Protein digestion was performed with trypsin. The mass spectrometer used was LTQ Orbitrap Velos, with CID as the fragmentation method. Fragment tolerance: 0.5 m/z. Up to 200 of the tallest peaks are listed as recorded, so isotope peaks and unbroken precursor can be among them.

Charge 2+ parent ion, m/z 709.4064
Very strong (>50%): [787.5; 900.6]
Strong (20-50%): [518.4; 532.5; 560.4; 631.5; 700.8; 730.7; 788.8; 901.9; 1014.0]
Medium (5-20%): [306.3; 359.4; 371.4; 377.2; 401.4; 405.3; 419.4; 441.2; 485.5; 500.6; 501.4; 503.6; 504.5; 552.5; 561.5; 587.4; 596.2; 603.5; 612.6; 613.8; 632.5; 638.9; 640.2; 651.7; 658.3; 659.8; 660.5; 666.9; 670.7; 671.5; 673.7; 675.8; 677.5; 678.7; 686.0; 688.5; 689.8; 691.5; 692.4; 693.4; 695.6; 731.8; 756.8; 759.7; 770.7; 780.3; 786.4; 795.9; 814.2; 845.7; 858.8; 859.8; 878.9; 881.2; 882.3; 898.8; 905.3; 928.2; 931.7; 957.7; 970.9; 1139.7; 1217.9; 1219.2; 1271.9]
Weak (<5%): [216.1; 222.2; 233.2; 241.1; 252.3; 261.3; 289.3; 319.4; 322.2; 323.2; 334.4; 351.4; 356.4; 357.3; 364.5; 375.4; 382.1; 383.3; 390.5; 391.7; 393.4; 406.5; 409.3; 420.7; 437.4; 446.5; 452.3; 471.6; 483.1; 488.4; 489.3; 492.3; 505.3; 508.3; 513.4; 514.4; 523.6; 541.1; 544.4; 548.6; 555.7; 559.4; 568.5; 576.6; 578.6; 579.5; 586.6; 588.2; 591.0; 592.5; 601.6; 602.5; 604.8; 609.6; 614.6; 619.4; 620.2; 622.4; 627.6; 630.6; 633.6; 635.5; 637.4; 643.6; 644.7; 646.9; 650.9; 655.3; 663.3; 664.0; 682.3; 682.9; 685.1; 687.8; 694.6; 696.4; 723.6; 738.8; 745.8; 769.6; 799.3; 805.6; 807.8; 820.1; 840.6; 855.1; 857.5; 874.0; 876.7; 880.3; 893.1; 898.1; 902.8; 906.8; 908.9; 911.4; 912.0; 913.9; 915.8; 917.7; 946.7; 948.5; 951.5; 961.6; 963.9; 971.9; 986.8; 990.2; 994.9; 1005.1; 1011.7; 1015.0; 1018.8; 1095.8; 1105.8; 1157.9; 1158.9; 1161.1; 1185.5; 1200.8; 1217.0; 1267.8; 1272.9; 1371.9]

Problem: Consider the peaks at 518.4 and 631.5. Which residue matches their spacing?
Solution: The gap amounts to 113.1; the matching residue is leucine or isoleucine (L/I) at residue mass 113.1.

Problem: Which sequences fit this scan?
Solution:
1. VTGFLLGGIGELNK	0.99

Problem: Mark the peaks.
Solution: y_2 (261.3), b_4 (405.3), y_4 (503.6), b_5 (518.4), y_5 (560.4), y_5 iso1 (561.5), a_6 (603.5), b_6 (631.5), b_6 iso1 (632.5), b_7 (688.5), precursor-H2O++ (700.8), y_7 (730.7), y_7 iso1 (731.8), y_8-H2O (769.6), y_8 (787.5), b_9-H2O (840.6), y_9 (900.6), b_13 (1271.9), b_13 iso1 (1272.9)

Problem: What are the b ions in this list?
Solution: b4, b5, b6, b7 and b13.